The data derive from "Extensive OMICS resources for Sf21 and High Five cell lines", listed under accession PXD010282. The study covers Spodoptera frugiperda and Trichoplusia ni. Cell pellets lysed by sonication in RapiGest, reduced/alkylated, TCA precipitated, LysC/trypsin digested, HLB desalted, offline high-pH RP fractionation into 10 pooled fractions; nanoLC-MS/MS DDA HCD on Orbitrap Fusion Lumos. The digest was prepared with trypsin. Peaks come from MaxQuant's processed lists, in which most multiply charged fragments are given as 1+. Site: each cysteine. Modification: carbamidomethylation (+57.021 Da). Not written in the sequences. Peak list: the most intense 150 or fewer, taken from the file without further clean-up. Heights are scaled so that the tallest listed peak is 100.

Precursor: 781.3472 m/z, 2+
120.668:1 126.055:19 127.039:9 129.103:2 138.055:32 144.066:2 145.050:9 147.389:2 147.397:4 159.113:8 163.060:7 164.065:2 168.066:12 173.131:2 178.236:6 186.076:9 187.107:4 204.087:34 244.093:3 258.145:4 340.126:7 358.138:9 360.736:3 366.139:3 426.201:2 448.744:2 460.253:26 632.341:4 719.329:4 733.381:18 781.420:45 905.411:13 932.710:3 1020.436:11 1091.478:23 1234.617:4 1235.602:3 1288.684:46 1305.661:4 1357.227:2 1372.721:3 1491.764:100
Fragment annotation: y4 = 460.253, y7 +GSD = 719.329, y8 +W = 905.411, y9 +D = 1020.436, y10 +A = 1091.478, b2 +EN = 244.093, b3 +N = 358.138, b3-H2O = 340.126
Best hit: ENNIADWGSDPSTR
Probability correct: 0.99
Chemical formula: C64H96N20O26 | Monoisotopic mass: 1560.6805 Da | Explained intensity: 19% | Cleavages seen: 7 of 13 | Measured neutral mass: 1560.680 Da | Stretches of unproven order: E1-N2, G8-D10, P11-R14